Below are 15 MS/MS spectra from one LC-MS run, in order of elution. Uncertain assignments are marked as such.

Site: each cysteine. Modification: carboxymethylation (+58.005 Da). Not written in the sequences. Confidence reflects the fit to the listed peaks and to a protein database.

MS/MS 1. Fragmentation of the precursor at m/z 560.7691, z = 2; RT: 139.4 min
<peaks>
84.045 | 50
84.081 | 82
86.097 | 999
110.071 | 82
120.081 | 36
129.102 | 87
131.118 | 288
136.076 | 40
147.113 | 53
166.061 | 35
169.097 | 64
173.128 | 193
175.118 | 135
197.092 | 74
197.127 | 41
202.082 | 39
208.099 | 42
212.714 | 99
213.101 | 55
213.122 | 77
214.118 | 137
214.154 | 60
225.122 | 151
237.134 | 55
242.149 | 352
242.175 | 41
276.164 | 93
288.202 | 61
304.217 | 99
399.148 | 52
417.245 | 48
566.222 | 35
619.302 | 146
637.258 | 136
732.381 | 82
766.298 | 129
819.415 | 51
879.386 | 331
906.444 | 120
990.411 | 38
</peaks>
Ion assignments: 175.118 is y1; 276.164 is y2; 566.222 is y4; 637.258 is y5; 766.298 is y6; 879.386 is y7; 242.149 is b2; 990.411 is y8-NH3; 225.122 is b2-NH3; 214.154 is a2; 84.045 is imm(E-H2O); 86.097 is imm(L/I)
What it could be:
  LQLEACETR - firm, 99%
Molecular formula: C45H77N13O18S
Calculated monoisotopic mass: 1119.5230 Da
Precursor error: +0.6 ppm
Bonds covered: 6 of 8
Further peaks fit a co-eluting peptide: VNSSLSDELR (2+), giving 214.118 is b2; 288.202 is y2; 417.245 is y3; 619.302 is y5; 732.381 is y6; 819.415 is y7; 906.444 is y8

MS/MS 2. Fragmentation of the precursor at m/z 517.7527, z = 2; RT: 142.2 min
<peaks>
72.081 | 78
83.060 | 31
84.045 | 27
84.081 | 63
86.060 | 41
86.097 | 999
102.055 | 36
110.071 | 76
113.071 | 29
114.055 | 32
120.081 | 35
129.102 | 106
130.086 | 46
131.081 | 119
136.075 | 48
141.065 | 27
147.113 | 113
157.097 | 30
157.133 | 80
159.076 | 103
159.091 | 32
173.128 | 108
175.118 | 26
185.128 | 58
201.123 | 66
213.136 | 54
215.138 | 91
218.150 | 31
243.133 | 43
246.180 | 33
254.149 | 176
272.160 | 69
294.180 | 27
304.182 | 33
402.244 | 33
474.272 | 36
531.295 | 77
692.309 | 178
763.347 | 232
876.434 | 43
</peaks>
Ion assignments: 147.113 is y1; 246.180 is y2; 474.272 is y4; 531.295 is y5; 692.309 is y6; 763.347 is y7; 876.434 is y8; 159.076 is b2; 272.160 is b3; 129.102 is y1-H2O; 130.086 is y1-NH3; 141.065 is b2-H2O; 254.149 is b3-H2O; 131.081 is a2; 157.133 is int LA-CO; 173.128 is int SL-CO; 185.128 is int LA; 201.123 is int SL; 72.081 is imm(V); 84.081 is imm(K-NH3); 86.097 is imm(L/I)
What it could be:
  ASLACGPMVK - firm, 99%
Molecular formula: C43H75N11O14S2
Calculated monoisotopic mass: 1033.4936 Da
Precursor error: -2.7 ppm
Bonds covered: 7 of 9

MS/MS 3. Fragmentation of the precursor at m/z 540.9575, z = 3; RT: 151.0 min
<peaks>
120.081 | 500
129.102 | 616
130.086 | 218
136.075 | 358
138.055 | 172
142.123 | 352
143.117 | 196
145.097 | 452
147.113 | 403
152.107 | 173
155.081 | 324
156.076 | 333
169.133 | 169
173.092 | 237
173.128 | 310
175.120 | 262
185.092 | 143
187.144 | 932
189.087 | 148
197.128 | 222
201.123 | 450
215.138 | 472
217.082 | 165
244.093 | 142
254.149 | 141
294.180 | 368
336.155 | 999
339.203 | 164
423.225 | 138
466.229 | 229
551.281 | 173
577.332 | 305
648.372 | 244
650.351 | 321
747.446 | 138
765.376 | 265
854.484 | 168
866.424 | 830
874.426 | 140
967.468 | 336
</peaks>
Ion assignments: 147.113 is y1; 294.180 is y2; 197.128 is y3^2; 577.332 is y5; 648.372 is y6; 747.446 is y7; 874.426 is b10; 129.102 is y1-H2O; 130.086 is y1-NH3; 120.081 is imm(F)
What it could be:
  KTTAAGGESAVAPSVFK - good, 90%
Molecular formula: C71H117N19O24
Calculated monoisotopic mass: 1619.8519 Da
Precursor error: -0.7 ppm
Bonds covered: 6 of 16
Further peaks fit a co-eluting peptide: LTTDVQEFK (2+), giving 215.138 is b2; 423.225 is y3; 551.281 is y4; 650.351 is y5; 765.376 is y6; 866.424 is y7; 967.468 is y8

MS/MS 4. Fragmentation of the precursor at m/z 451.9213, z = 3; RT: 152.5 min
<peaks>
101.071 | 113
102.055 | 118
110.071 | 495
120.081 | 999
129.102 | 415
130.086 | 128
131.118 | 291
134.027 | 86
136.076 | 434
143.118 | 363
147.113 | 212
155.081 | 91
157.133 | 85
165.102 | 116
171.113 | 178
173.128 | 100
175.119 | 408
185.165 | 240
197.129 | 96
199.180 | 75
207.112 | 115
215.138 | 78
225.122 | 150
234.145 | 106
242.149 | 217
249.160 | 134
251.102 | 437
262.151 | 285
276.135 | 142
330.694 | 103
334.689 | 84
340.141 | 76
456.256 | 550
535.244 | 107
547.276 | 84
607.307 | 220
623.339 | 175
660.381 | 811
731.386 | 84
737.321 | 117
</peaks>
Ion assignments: 175.119 is y1; 185.165 is a2; 102.055 is imm(E); 110.071 is imm(H)
What it could be:
  LVGLEASHVSSVR - tentative, 60%

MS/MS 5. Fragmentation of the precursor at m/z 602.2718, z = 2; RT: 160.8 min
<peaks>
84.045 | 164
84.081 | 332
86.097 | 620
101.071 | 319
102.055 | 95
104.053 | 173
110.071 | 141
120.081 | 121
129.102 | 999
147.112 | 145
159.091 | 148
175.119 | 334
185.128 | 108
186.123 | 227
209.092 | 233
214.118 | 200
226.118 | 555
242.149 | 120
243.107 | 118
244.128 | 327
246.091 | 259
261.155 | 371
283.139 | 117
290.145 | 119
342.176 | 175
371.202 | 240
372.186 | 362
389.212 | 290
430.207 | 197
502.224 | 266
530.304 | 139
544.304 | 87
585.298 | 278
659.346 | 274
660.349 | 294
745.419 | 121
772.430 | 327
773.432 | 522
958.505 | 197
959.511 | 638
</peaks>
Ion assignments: 175.119 is y1; 290.145 is y2; 502.224 is y4; 246.091 is b2; 84.045 is imm(E-H2O); 86.097 is imm(L/I); 102.055 is imm(E); 104.053 is imm(M)
What it could be:
  MNLEVDPDDR - good, 90%
Molecular formula: C48H78N14O20S
Calculated monoisotopic mass: 1202.5238 Da
Precursor error: +4.4 ppm
Bonds covered: 4 of 9

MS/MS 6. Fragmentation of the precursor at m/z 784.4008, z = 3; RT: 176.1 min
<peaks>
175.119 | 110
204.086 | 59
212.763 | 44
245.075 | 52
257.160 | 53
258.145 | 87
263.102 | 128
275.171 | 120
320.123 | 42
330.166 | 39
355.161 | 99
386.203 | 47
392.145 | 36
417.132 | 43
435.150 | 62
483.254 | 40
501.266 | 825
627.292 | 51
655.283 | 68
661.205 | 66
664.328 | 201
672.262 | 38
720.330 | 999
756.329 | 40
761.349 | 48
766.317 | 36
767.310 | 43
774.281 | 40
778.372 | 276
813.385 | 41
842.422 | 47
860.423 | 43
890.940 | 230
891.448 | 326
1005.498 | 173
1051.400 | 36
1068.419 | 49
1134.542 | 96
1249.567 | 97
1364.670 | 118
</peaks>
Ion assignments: 175.119 is y1; 860.423 is y8; 842.422 is y17^2; 890.940 is y18^2; 330.166 is b3; 891.448 is y18^2 isotope
What it could be:
  LTDVAAPPGGPPPPHSPYSGPPSR - tentative, 60%
Further peaks fit a co-eluting peptide: GDFDENLNYPEQK (2+), giving 275.171 is y2; 320.123 is b3; 435.150 is b4; 501.266 is y4; 664.328 is y5; 778.372 is y6; 1005.498 is y8; 1134.542 is y9; 1249.567 is y10

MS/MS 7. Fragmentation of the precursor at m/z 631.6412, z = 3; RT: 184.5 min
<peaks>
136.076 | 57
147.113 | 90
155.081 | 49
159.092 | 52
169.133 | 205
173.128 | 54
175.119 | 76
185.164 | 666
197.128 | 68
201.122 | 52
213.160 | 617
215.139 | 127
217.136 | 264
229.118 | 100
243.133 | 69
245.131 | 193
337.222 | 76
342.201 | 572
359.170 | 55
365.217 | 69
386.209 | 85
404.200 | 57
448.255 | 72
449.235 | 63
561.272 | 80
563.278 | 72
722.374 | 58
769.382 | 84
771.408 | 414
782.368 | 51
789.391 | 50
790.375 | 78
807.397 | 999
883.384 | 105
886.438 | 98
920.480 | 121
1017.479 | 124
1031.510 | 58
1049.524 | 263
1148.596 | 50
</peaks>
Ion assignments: 147.113 is y1; 722.374 is y6; 883.384 is y7; 769.382 is b6
What it could be:
  KRPEEELQCLEMTTK - good, 90%
Molecular formula: C78H133N21O29S2
Calculated monoisotopic mass: 1891.9019 Da
Precursor error: -0.1 ppm
Bonds covered: 4 of 14

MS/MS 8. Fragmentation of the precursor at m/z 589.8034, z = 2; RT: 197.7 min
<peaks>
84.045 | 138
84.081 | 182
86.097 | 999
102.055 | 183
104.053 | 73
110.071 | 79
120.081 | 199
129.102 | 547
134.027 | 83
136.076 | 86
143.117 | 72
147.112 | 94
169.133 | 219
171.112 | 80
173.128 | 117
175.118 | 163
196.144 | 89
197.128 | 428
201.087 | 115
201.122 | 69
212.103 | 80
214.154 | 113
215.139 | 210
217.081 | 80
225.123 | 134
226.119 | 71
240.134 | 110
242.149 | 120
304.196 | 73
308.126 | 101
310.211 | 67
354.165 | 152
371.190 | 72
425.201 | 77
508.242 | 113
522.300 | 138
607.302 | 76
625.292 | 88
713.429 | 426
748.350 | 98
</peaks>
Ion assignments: 147.112 is y1; 308.126 is y2; 508.242 is y4; 607.302 is y5; 129.102 is y1-H2O; 225.123 is b2-H2O; 102.055 is a1; 215.139 is a2; 84.045 is imm(E-H2O); 84.081 is imm(K-NH3); 86.097 is imm(L/I)
What it could be:
  ELSELVSICK - good, 90%
Molecular formula: C50H87N11O19S
Calculated monoisotopic mass: 1177.5900 Da
Precursor error: +1.9 ppm
Bonds covered: 4 of 9

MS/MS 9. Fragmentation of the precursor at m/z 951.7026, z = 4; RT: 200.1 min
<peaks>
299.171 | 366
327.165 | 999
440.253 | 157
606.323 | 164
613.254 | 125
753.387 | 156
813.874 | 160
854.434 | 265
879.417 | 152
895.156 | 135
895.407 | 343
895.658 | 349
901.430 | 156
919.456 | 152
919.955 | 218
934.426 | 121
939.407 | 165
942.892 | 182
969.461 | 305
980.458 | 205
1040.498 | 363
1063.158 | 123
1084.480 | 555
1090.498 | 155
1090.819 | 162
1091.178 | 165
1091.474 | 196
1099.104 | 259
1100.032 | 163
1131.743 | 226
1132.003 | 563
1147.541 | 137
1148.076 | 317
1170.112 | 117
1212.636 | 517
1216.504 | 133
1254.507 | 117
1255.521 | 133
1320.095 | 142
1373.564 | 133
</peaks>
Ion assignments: 606.323 is y6; 753.387 is y7; 854.434 is y8; 969.461 is y9; 1040.498 is y10; 901.430 is y17^2; 980.458 is y19^2; 1132.003 is y22^2; 1320.095 is y25^2; 1084.480 is y31^3; 895.156 is y35^4; 1090.498 is b22-NH3^2; 327.165 is int PTGA; 613.254 is int PGSNEQ; 895.407 is y35^4 isotope; 895.658 is y35^4 2nd isotope
What it could be:
  LIPTGAPGSNEQYNVGM[Oxidation]VGTHGLETSHADTFSGSISR - good, 90%
Molecular formula: C161H251N47O58S
Calculated monoisotopic mass: 3802.7857 Da
Precursor error: -1.2 ppm
Bonds covered: 11 of 36

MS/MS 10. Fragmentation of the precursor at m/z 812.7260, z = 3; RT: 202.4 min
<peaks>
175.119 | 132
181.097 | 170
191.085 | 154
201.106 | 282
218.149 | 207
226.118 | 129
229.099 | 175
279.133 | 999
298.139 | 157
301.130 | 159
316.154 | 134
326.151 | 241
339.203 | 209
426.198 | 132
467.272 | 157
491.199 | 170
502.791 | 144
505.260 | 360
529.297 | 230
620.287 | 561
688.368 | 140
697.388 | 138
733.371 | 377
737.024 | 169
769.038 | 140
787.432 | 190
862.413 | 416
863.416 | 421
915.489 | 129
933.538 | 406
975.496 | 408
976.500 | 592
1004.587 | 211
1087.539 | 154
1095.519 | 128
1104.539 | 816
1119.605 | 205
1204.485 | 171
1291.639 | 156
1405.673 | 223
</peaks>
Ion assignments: 933.538 is y8; 467.272 is y8^2; 1004.587 is y9; 502.791 is y9^2; 1119.605 is y10; 1104.539 is y20^2; 769.038 is y21^3; 229.099 is b2; 326.151 is b3; 1095.519 is y20-H2O^2; 201.106 is a2; 688.368 is int PSKDIF
What it could be:
  MPPPQAFTCNTADAPSKDIFVK - tentative, 60%

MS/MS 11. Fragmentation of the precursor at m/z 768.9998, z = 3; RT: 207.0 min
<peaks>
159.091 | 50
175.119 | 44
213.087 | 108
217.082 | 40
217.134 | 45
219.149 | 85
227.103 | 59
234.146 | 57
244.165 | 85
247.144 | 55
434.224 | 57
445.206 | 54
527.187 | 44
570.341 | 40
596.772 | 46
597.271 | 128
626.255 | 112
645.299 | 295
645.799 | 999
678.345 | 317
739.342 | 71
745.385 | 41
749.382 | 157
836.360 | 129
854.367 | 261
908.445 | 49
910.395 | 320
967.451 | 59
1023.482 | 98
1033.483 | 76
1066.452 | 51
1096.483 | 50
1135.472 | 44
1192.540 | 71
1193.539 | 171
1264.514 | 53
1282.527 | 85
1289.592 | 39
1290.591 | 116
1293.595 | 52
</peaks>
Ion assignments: 234.146 is y2; 434.224 is y4; 678.345 is y6; 749.382 is y7; 910.395 is y8; 1023.482 is y9; 527.187 is b4; 626.255 is b5; 739.342 is b6; 854.367 is b7; 1066.452 is b9; 1282.527 is b11; 836.360 is b7-H2O; 1135.472 is b10-H2O; 1264.514 is b11-H2O; 445.206 is int PFAE
What it could be:
  EMEHVLDPDSELCAPFAESK - good, 90%
Molecular formula: C98H149N23O37S2
Calculated monoisotopic mass: 2303.9926 Da
Precursor error: -6.5 ppm
Bonds covered: 11 of 19

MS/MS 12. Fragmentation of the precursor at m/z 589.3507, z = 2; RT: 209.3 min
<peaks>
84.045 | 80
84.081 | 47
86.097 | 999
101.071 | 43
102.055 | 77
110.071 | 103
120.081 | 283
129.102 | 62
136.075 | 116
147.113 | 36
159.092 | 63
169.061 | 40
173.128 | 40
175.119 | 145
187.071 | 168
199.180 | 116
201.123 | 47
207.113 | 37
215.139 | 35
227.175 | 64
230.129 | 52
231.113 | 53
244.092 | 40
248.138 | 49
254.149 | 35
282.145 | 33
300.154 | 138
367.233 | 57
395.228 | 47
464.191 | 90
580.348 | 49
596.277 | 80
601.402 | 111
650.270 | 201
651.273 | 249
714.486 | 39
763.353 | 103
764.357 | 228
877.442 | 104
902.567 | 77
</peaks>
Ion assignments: 175.119 is y1; 601.402 is y5; 714.486 is y6; 902.567 is y8; 101.071 is a1; 248.138 is a2; 580.348 is parent-H2O^2; 173.128 is int IS-CO; 199.180 is int LI-CO; 201.123 is int IS; 215.139 is int TI; 227.175 is int LI; 84.045 is imm(Q-NH3); 86.097 is imm(L/I); 120.081 is imm(F)
What it could be:
  QFSTISLIIR - good, 90%
Molecular formula: C54H92N14O15
Calculated monoisotopic mass: 1176.6867 Da
Precursor error: +0.2 ppm
Bonds covered: 4 of 9

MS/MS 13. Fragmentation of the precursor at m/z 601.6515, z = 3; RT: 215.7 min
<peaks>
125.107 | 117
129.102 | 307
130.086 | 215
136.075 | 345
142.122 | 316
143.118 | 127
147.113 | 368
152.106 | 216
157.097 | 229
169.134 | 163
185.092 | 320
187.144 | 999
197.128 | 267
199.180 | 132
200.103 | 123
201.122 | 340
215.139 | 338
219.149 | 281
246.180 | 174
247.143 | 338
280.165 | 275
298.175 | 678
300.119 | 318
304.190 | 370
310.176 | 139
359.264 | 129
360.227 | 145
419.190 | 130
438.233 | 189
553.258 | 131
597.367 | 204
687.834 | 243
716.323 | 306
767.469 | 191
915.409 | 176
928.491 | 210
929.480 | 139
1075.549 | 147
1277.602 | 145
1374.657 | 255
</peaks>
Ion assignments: 147.113 is y1; 246.180 is y2; 359.264 is y3; 597.367 is y5; 767.469 is y7; 928.491 is y8; 1075.549 is y9; 1277.602 is y11; 1374.657 is y12; 687.834 is y12^2; 215.139 is b2; 129.102 is y1-H2O; 130.086 is y1-NH3; 197.128 is b2-H2O; 298.175 is b3-H2O; 187.144 is a2; 157.097 is int PS-CO; 185.092 is int PS; 300.119 is int PSD
What it could be:
  LTTLPSDFCGLTHLVK - firm, 99%
Molecular formula: C81H131N19O25S
Calculated monoisotopic mass: 1801.9284 Da
Precursor error: +2.4 ppm
Bonds covered: 10 of 15

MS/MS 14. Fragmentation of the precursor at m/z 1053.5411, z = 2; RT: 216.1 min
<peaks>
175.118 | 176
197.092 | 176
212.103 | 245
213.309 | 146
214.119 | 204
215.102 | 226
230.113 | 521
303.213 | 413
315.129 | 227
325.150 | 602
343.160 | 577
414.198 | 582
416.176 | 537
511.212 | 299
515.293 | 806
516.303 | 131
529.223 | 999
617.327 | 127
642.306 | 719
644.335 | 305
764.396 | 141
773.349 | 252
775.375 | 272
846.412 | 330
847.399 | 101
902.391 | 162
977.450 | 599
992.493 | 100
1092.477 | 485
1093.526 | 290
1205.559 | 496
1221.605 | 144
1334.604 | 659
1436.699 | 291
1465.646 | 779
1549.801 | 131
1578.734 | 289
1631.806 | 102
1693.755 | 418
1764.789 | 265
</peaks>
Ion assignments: 175.118 is y1; 617.327 is y5; 764.396 is y6; 992.493 is y8; 1221.605 is y10; 1436.699 is y12; 1549.801 is y13
What it could be:
  VLSEQLSQQTDLFAEIER - good, 90%
Molecular formula: C91H148N24O33
Calculated monoisotopic mass: 2105.0641 Da
Precursor error: +1.7 ppm
Bonds covered: 7 of 17

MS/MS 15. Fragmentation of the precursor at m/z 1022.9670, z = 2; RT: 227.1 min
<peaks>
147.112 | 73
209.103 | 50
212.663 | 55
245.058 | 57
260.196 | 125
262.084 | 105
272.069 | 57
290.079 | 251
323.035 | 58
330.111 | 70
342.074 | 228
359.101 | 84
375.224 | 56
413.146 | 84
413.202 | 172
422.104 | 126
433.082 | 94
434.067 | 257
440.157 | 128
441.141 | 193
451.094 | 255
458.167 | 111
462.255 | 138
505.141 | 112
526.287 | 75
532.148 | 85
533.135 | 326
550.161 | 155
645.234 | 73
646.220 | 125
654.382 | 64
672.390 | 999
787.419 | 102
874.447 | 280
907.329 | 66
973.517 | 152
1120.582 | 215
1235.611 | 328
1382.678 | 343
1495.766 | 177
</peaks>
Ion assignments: 147.112 is y1; 260.196 is y2; 375.224 is y3; 462.255 is y4; 672.390 is y6; 787.419 is y7; 874.447 is y8; 973.517 is y9; 1120.582 is y10; 1235.611 is y11; 1382.678 is y12; 1495.766 is y13; 290.079 is b2; 451.094 is b3; 550.161 is b4; 654.382 is y6-H2O; 272.069 is b2-H2O; 433.082 is b3-H2O; 434.067 is b3-NH3; 532.148 is b4-H2O; 533.135 is b4-NH3; 645.234 is b5-H2O; 646.220 is b5-NH3; 907.329 is b7-H2O; 262.084 is a2; 323.035 is int CC; 413.202 is int SDPL; 422.104 is int CCV; 526.287 is int PLSDL
What it could be:
  QCCVLFDFVSDPLSDLK - firm, 99%
Molecular formula: C90H137N19O31S2
Calculated monoisotopic mass: 2043.9169 Da
Precursor error: +1.2 ppm
Bonds covered: 14 of 16

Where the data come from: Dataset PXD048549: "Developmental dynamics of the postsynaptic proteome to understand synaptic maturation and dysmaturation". Species in the dataset: Callithrix jacchus and Mus musculus. Postsynaptic density purified by differential and sucrose gradient centrifugation; reduction, carboxymethylation, desalting, trypsin digestion; nano-LC C18 250 min gradient on Q Exactive HF-X, positive mode, top-10 data-dependent acquisition, label-free quantification. Experimental condition: health: normal; time: adult; extract: postsynaptic density fraction. Protease for the digest: trypsin. The measurements used Q Exactive HF-X as the mass spectrometer and HCD for fragmentation.